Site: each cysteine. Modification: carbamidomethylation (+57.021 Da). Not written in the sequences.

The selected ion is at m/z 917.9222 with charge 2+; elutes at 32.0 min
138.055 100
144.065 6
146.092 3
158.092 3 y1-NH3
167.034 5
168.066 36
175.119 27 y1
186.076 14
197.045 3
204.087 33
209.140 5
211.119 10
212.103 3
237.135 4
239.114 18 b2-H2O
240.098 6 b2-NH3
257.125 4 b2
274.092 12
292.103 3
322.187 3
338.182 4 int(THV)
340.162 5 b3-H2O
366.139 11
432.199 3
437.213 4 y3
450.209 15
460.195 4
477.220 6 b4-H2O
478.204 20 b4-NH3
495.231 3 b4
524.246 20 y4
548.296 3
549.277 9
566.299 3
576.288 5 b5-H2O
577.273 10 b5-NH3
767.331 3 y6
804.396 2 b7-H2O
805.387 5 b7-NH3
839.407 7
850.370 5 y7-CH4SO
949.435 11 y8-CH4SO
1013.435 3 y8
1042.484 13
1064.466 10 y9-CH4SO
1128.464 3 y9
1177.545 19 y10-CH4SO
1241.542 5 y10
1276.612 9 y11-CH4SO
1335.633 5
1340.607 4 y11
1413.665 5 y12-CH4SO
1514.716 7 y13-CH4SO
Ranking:
* QQTHVLDVM(+15.99)QDSFDR (99%)
Mods: oxidation on M9
Calculated monoisotopic mass: 1833.8316 Da
Mass error: -0.9 ppm
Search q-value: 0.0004
Species: Equus caballus
Measured neutral mass: 1833.830 Da

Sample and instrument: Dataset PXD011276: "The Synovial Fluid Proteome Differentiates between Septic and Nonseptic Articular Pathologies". In terms of species, the sample is from Equus caballus. Experimental condition: material: synovial fluid; health: healthy; collection: post mortem, abattoir; extract: ProteoMiner low-abundance protein enrichment, on-bead tryptic digest. The digesting enzyme was trypsin. Acquisition was done on Q Exactive.